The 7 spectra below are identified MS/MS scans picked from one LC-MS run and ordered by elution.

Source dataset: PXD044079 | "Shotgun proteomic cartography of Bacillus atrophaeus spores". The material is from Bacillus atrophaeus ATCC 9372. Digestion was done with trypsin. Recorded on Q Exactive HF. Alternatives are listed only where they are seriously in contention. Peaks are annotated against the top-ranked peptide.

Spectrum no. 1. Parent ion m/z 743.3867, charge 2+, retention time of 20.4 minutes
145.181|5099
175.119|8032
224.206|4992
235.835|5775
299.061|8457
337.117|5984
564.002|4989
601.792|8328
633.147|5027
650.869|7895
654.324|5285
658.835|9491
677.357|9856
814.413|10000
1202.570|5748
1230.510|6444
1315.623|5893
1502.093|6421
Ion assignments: y1 (175.119), y11++ (601.792), y6 (677.357), y7 (814.413), y11 (1202.570)
Best hit: VALDATTHSTAKDR
ID confidence: strong, 90%

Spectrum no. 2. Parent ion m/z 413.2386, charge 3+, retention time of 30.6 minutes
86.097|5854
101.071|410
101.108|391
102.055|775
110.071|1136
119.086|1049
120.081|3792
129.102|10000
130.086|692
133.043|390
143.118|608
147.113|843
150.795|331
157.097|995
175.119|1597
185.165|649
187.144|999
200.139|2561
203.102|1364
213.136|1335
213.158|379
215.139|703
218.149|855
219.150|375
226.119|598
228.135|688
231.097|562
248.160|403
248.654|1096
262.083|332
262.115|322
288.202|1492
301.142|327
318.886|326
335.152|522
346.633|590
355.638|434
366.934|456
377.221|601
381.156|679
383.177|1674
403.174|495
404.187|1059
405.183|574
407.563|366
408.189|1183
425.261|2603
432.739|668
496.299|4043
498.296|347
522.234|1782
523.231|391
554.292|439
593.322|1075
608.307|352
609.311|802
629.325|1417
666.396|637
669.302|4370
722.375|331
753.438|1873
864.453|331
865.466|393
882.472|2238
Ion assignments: imm(L/I) (86.097), a1 (101.108), imm(E) (102.055), imm(H) (110.071), y1 (175.119), y3++ (213.136), b2-NH3 (226.119), y4++ (248.654), y2 (288.202), y7++ (377.221), precursor-NH3+++ (407.563), y3 (425.261), y8-H2O++ (432.739), y4 (496.299), b5-H2O (554.292), b6 (629.325), y6 (666.396), y7 (753.438), y8 (882.472)
Best hit: KNIESGIAHIR
ID confidence: very strong, 99%

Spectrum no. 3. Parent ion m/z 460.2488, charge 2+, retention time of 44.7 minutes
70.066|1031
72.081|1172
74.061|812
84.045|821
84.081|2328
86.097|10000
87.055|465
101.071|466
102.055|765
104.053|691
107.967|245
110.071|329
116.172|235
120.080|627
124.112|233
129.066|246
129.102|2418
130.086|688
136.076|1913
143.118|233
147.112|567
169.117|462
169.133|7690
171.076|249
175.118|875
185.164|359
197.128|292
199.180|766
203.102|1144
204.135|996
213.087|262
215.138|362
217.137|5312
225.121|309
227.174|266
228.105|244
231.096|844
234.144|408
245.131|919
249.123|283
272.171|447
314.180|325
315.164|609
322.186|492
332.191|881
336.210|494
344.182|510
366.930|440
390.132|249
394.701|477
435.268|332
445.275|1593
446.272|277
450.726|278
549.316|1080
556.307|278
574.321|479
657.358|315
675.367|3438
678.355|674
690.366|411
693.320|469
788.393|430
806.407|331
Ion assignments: imm(T) (74.061), imm(E-H2O) (84.045), imm(K-NH3) (84.081), imm(L/I) (86.097), imm(Q) (101.071), imm(E) (102.055), imm(M) (104.053), y1-H2O (129.102), y1-NH3 (130.086), y1 (147.112), internal TE-CO (203.102), y2 (204.135), internal TE-H2O (213.087), a2 (217.137), internal TE (231.096), b2 (245.131), y3-H2O (314.180), y3-NH3 (315.164), y3 (332.191), internal TEL (344.182), y7-H2O++ (394.701), y4 (445.275), y5-H2O (556.307), y5 (574.321), y6-H2O (657.358), y6 (675.367), y7-H2O (788.393), y7 (806.407)
Best hit: LMTELQGK
ID confidence: very strong, 99%

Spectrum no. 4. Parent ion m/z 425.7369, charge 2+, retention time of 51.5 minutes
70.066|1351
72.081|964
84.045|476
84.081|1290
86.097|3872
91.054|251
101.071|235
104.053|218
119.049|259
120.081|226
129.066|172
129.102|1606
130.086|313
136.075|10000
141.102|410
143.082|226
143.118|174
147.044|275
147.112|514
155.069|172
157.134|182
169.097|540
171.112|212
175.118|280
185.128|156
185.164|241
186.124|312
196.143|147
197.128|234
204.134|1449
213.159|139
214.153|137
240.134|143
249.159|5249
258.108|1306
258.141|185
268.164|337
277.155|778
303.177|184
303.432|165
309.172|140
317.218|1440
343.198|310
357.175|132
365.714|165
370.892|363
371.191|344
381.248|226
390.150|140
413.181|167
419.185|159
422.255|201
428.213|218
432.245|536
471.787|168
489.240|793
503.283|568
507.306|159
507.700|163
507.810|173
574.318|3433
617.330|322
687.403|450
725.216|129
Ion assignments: imm(K-NH3) (84.081), imm(L/I) (86.097), y1-H2O (129.102), y1-NH3 (130.086), imm(Y) (136.075), internal AA (143.082), internal LG-CO (143.118), y1 (147.112), internal LA-CO (157.134), internal LG (171.112), internal LA (185.128), y2-H2O (186.124), y2 (204.134), a2 (249.159), internal AAD (258.108), b2 (277.155), y3 (317.218), internal ADLG (357.175), internal LAAD (371.191), y4 (432.245), y5 (503.283), y6 (574.318), y7 (687.403)
Best hit: YLAADLGK
ID confidence: very strong, 99%

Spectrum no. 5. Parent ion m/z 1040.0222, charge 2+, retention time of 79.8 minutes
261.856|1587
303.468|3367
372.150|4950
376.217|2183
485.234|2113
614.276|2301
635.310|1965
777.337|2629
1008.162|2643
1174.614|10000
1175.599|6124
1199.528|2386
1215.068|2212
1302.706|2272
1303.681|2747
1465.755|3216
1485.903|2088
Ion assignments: b3 (372.150), y4 (376.217), b4 (485.234), b5 (614.276), y6 (635.310), b6 (777.337), y11 (1174.614), y12 (1302.706), y13 (1465.755)
Best hit: DQQIEYKPSEIIVC[Carbamidomethyl]TGAK
ID confidence: strong, 90%

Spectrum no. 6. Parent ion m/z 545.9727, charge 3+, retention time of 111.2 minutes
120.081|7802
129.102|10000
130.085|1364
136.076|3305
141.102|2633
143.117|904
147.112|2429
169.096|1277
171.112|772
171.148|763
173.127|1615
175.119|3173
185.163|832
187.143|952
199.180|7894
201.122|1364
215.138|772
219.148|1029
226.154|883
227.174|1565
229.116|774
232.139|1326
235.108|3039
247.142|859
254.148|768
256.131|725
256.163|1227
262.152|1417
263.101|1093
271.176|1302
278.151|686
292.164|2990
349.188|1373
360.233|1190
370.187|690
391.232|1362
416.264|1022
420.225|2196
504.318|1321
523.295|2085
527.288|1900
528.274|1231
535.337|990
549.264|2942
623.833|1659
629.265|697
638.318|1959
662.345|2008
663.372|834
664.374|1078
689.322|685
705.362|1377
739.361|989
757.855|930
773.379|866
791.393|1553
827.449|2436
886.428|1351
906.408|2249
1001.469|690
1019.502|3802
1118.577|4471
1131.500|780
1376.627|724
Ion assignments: y1-H2O (129.102), y1-NH3 (130.085), imm(Y) (136.076), y1 (147.112), a2 (199.180), b2 (227.174), y2 (278.151), y3 (349.188), internal YKV (391.232), y4 (420.225), y5 (549.264), y11++ (623.833), y6 (662.345), y12++ (705.362), y7-H2O (773.379), y7 (791.393), y8 (906.408), y9 (1019.502), y10 (1118.577)
Best hit: IIYKVIDEIEAAMK
ID confidence: very strong, 99%

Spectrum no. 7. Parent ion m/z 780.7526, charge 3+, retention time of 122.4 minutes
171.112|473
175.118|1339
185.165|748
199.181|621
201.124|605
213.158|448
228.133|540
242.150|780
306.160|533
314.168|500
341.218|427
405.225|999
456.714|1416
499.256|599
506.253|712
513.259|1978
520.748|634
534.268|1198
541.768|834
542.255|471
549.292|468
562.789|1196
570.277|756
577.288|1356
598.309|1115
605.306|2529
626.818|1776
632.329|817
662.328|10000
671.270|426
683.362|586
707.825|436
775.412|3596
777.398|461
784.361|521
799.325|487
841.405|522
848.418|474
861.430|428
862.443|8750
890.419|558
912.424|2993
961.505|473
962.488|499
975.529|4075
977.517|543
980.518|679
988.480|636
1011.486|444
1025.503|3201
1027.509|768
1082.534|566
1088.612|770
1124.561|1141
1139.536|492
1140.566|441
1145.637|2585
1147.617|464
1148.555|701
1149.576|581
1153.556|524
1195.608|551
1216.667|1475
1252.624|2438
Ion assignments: internal VA (171.112), y1 (175.118), internal LV-CO (185.165), b2 (201.124), internal LV (213.158), internal VAG (228.133), internal GAL (242.150), y2 (306.160), internal GALV (341.218), y3 (405.225), b9++ (456.714), b10++ (513.259), y4 (534.268), b11++ (562.789), b12++ (598.309), y5 (605.306), b13++ (626.818), y6 (662.328), b14++ (683.362), y7 (775.412), b7 (784.361), b9-CH4SO (848.418), y8 (862.443), b9 (912.424), b10-CH4SO (961.505), y9 (975.529), b10 (1025.503), y10 (1088.612), b11 (1124.561), y11 (1145.637), b12 (1195.608), y12 (1216.667), b13 (1252.624)
Best hit: ISGHM[Oxidation]LEGALVAGLLSIGAEVMR
ID confidence: very strong, 99%